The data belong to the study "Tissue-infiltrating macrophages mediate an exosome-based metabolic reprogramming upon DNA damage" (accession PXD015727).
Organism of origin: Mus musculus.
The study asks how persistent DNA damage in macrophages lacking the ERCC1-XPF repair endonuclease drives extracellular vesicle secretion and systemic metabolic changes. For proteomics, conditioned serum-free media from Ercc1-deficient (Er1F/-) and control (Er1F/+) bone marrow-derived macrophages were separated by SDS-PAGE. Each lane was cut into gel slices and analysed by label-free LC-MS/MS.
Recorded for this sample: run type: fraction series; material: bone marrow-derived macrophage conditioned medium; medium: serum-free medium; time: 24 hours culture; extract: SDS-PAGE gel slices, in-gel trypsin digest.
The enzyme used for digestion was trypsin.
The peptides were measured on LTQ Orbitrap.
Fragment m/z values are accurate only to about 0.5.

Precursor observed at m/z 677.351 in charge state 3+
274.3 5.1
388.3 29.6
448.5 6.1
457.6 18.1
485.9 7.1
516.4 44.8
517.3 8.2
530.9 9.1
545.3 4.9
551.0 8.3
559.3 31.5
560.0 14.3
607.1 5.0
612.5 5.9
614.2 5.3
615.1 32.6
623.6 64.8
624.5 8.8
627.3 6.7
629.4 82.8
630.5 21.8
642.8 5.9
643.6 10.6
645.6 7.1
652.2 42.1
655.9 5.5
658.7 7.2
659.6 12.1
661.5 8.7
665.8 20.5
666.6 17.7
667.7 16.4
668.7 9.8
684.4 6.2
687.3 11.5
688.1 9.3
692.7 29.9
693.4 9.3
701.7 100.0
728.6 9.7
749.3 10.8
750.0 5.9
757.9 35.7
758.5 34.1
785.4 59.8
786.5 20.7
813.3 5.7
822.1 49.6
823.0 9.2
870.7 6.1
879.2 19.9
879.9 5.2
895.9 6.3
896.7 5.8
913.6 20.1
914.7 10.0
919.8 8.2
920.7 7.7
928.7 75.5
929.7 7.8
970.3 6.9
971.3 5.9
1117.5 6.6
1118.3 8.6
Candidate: [Carbamidomethyl]-VAKGDVNDNFQGVLQNVR, 60%; alternatively another sequence or form, 40%
Measured neutral mass: 2029.031 Da
Ion assignments:
y2 274.3
y3 388.3
y8++ 457.6
b9++ 485.9
y4 516.4
y4 iso1 517.3
y9++ 530.9
b10++ 559.3
y5-NH3 612.5
b11++ 623.6
b6 627.3
y5 629.4
y5 iso1 630.5
y11++ 645.6
b12++ 652.2
b13++ 701.7
y6 728.6
b14++ 757.9
y7 785.4
y7 iso1 786.5
b15++ 822.1
b16++ 879.2
y8 913.6
y8 iso1 914.7
b17-H2O++ 919.8
b17++ 928.7
b10 1117.5